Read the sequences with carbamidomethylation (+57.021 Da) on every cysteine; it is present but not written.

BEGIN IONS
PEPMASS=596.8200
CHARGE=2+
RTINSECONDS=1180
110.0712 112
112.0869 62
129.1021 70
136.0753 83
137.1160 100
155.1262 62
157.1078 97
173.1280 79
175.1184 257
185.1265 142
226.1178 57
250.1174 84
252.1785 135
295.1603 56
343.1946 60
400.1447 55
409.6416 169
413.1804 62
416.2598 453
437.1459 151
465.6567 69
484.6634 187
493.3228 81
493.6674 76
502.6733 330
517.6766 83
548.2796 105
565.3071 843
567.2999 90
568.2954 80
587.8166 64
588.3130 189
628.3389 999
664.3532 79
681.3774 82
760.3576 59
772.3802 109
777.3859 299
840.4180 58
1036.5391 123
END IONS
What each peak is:
175.1184: y1
416.2598: y3
628.3389: y5
840.4180: y7
1036.5391: y9
565.3071: b5
777.3859: b7
157.1078: y1-H2O
548.2796: b5-NH3
760.3576: b7-NH3
587.8166: parent-H2O++
588.3130: parent-NH3++
112.0869: imm R-NH3
Best candidate: RPVPDPDLQR
ID confidence: 90%
Mods: none; Molecular formula: C51H85N17O16; Calculated monoisotopic mass: 1191.6360 Da; Bond coverage: 5 of 9; Protein's organism: Homo sapiens

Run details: The sample under study is from Homo sapiens. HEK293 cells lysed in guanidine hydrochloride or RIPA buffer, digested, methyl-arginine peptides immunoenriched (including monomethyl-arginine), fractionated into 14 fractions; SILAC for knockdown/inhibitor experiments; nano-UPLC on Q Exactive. Sample conditions: strain: HEK293; material: cells; extract: total proteome; method: SILAC labelling; fraction: 14. Proteins were cut into peptides with trypsin. The experiment used HCD for fragmentation.